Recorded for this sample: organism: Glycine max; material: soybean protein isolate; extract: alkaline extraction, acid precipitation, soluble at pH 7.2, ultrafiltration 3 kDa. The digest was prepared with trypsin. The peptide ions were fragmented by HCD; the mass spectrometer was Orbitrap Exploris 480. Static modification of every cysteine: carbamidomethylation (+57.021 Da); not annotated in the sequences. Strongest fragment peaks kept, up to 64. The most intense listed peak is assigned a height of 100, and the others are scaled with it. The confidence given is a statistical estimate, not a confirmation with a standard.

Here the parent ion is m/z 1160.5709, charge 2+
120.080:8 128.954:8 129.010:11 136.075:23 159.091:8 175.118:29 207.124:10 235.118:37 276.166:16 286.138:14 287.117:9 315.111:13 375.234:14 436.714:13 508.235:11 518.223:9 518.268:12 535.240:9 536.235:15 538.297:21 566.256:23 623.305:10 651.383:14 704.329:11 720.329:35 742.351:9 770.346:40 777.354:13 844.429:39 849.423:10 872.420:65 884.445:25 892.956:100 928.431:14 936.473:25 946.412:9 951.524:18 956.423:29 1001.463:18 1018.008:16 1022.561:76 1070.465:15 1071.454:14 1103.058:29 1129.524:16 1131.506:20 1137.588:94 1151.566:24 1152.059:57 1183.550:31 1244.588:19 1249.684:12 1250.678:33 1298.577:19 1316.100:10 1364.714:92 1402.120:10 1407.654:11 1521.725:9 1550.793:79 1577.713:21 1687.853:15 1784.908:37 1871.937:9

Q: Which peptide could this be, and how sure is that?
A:
- N[Deamidated]GIYSPHWNLN[Deamidated]ANSVIYVTR - 0.99

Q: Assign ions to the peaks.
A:
136.075	immonium Y
159.091	immonium W
175.118	y1
207.124	internal-PH-CO
235.118	internal-PH
276.166	y2
286.138	b3
375.234	y3
518.223	b5-H2O
535.240	internal-PHWN
536.235	b5
538.297	y4
651.383	y5
742.351	a7
770.346	b7
844.429	y14++
884.445	y15-NH3++
892.956	y15++
928.431	a8
936.473	y16++
951.524	y8
956.423	b8
1018.008	y17++
1022.561	y9
1070.465	b9
1103.058	y19++
1137.588	y10
1151.566	parent-H2O++
1152.059	parent-NH3++
1183.550	b10
1250.678	y11
1298.577	b11
1364.714	y12
1550.793	y13
1687.853	y14
1784.908	y15
1871.937	y16

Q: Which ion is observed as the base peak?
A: That peak, m/z 892.956, is y15++: the last 15 residues (PHWNLNANSVIYVTR), charge 2+.